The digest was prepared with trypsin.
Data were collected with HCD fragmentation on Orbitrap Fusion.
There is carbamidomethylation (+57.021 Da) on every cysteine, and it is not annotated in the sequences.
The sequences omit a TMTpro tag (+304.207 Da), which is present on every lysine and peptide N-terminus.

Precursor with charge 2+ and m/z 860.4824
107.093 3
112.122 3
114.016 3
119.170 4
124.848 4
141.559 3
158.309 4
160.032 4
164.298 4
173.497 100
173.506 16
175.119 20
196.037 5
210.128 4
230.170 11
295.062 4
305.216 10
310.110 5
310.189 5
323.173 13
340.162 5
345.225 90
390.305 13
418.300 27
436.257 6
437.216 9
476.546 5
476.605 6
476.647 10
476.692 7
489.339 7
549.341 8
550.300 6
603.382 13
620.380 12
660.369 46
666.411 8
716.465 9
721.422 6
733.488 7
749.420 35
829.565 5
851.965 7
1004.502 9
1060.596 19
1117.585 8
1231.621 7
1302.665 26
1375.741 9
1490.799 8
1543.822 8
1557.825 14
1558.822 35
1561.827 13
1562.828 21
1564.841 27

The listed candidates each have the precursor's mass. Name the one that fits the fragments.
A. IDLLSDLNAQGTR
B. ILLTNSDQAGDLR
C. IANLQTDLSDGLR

The peptide is IANLQTDLSDGLR (C). b and y ions matched to peaks: 3 for A, 3 for B and 13 for C.

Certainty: 99%
Interpreted peaks: 345.225 (y3) | 660.369 (y6) | 418.300 (b1) | 1302.665 (y12) | 175.119 (y1) | 1060.596 (b7) | 390.305 (a1) | 603.382 (b3) | 305.216 (whole tag) | 1375.741 (b10) | 1004.502 (y9) | 716.465 (b4) | 1117.585 (y10) | 851.965 (precursor-NH3^2) | 489.339 (b2) | 1231.621 (y11)